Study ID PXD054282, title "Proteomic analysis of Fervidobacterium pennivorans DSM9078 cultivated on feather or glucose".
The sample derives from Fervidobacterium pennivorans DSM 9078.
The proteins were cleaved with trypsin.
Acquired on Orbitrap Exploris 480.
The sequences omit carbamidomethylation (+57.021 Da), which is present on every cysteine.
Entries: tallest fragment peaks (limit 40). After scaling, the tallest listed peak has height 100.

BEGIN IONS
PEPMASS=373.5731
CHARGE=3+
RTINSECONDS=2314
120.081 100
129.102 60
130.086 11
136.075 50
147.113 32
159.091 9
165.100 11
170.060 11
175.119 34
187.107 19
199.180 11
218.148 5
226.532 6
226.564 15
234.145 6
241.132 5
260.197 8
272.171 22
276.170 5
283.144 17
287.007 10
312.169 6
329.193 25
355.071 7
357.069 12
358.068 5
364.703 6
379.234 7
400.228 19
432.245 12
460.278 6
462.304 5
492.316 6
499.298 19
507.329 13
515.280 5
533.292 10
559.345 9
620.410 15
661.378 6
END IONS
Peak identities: y1 175.119 | y3 329.193 | y3 2+ 165.100 | y4 400.228 | y5 499.298 | b5 507.329 | b6 620.410 | y3-NH3 312.169 | internal PPLA 379.234 | internal PPLAI 492.316
Leading candidate: KPPLAIVAPGR (prob. 0.99)
Modifications: none | Calculated monoisotopic mass: 1117.6972 Da | Precursor mass error: +0.3 ppm | Cleavages seen: 5 of 10 | Observed mass: 1117.697 Da | Order not shown by the fragments: K1-A5, P9-G10